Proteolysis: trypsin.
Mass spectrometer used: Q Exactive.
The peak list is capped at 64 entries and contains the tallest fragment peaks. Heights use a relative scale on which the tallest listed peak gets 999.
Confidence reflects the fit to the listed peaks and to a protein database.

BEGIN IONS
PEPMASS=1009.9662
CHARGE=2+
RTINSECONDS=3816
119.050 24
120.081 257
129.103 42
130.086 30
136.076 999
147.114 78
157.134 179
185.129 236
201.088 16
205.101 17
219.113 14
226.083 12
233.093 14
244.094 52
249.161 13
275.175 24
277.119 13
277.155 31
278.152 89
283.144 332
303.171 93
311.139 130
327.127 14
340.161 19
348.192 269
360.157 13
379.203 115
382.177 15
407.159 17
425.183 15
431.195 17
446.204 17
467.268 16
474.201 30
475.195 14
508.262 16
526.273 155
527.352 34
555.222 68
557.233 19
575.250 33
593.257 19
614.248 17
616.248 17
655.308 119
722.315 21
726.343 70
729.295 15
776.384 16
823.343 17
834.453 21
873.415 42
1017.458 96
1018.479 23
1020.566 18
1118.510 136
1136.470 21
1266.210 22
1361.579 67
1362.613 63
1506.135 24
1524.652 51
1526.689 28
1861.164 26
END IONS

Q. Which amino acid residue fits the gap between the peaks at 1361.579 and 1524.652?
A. A difference of 163.073 is observed; it matches tyrosine (Y), residue mass 163.063.

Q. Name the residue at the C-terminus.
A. The residue is lysine (K).

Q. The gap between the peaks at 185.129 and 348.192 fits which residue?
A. Here the gap is 163.063, a match for tyrosine (Y) with its residue mass of 163.063.

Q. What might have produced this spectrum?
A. {"AIYFYNETGSFAEFTMK": 0.99}

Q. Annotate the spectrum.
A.
F immonium 120.081
y1-H2O 129.103
y1-NH3 130.086
Y immonium 136.076
y1 147.114
a2 157.134
b2 185.129
AE internal 201.088
TM-CO internal 205.101
FA internal 219.113
NE-H2O internal 226.083
TM internal 233.093
NE internal 244.094
IY-CO internal 249.161
EF internal 277.119
IY internal 277.155
y2 278.152
YF-CO internal 283.144
YF internal 311.139
b3 348.192
y3 379.203
FYN internal 425.183
YFY internal 474.201
y4-H2O 508.262
y4 526.273
y5 655.308
y6 726.343
y7 873.415
y9 1017.458
y10 1118.510
y12 1361.579
y13 1524.652

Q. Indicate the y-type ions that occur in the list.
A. y1, y2, y3, y4, y5, y6, y7, y9, y10, y12 and y13.

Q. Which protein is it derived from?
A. Protease 2 (ptrB, S5ZKZ4, Treponema pedis), residues 178 to 194.